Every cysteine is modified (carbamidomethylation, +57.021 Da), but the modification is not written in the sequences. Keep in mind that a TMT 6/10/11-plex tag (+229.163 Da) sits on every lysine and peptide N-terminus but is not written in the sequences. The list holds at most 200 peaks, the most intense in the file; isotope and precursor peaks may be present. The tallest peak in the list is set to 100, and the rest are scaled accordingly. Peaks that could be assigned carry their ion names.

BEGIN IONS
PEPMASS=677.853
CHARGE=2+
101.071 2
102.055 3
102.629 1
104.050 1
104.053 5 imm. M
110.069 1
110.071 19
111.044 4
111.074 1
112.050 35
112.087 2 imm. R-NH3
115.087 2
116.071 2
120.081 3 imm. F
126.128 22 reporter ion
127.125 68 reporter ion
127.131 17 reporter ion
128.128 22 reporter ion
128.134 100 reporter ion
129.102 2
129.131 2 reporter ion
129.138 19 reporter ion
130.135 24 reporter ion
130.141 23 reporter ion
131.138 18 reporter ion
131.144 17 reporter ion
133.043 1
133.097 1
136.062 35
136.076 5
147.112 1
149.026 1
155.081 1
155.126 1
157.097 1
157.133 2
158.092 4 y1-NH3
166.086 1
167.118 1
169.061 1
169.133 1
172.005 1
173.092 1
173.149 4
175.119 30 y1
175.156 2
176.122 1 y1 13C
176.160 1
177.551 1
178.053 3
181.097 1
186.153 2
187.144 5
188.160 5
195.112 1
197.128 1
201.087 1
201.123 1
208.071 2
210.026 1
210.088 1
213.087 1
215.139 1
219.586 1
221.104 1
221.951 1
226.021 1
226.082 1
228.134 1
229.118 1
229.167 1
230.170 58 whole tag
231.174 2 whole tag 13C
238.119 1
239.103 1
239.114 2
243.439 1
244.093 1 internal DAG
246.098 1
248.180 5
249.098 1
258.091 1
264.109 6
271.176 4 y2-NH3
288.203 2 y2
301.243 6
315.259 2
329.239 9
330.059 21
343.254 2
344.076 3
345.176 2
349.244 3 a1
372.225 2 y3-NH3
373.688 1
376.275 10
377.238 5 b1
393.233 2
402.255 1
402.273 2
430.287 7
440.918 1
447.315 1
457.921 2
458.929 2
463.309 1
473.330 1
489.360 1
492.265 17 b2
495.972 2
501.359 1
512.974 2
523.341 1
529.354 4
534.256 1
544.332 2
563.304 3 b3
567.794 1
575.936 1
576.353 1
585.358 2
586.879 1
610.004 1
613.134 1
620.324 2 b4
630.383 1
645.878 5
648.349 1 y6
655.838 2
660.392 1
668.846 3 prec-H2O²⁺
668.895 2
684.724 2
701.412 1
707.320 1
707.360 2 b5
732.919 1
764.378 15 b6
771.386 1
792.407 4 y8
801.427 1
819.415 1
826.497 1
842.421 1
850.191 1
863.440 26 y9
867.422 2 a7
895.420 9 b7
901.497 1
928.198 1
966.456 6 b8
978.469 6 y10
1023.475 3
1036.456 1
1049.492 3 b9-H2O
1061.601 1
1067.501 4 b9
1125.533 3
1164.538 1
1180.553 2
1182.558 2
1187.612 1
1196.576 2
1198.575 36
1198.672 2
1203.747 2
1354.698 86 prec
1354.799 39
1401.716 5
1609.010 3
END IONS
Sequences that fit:
  FDAGSGMATIR, probability 99%
Modifications: only the fixed ones | Monoisotopic mass: 1353.6914 Da | Intensity explained: 61% | Backbone bonds with an ion: 10 of 10 | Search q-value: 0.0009 | From protein: Basement membrane-specific heparan sulfate proteoglycan core protein (HSPG2, P98160) | Observed mass: 1353.691 Da | Stretches of unproven order: none

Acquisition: Species sampled: Homo sapiens. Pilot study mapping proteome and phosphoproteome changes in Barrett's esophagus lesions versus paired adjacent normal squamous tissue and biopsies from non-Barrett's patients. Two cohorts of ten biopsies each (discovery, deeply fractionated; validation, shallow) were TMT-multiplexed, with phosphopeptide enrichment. The proteins were cleaved with trypsin. Mass spectrometer: Q Exactive HF-X. Fragments with a clear isotope pattern were recalculated as singly charged ions.